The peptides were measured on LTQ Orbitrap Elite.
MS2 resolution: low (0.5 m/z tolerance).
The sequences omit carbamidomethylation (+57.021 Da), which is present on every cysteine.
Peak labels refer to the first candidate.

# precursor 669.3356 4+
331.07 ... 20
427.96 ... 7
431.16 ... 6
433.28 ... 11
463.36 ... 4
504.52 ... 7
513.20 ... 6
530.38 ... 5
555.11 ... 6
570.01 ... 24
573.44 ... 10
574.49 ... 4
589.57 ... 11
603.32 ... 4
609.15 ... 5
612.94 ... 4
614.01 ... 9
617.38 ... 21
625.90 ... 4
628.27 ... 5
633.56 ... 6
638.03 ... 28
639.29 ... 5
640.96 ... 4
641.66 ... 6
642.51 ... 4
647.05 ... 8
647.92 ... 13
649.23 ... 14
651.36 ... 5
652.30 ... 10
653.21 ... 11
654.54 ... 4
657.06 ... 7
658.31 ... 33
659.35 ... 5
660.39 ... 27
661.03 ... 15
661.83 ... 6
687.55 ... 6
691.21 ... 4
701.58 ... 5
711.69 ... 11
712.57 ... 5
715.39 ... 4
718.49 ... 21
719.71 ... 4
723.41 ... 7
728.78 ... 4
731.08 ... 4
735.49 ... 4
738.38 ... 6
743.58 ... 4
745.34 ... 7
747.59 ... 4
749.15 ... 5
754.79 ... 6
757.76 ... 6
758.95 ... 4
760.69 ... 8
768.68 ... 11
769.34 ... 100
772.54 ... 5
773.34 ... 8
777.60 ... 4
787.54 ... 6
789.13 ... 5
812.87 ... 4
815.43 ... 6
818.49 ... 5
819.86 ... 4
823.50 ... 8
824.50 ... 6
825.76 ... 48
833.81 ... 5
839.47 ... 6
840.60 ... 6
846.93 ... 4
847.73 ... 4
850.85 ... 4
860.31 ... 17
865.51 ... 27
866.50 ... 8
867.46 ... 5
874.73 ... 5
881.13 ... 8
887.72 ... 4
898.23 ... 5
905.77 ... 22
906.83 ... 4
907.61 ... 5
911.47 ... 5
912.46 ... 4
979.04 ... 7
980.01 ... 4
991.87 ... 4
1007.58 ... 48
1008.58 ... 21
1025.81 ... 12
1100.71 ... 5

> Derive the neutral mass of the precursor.
2673.313 Da = 4 × (m/z − 1.00728).

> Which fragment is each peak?
433.28 -> y7++ | 530.38 -> y4 | 570.01 -> y9++ | 573.44 -> b11++ | 617.38 -> y5 | 638.03 -> b12++ | 653.21 -> b17+++ | 711.69 -> b13++ | 718.49 -> y6 | 769.34 -> b14++ | 825.76 -> b15++ | 865.51 -> y7 | 866.50 -> y7 13C | 905.77 -> b16++ | 1007.58 -> y8-H2O | 1008.58 -> y8-H2O 13C

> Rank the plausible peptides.
RGGQALRDAGYEFDICFTSVQKR
Reliability: 99%
Alternatives: none in contention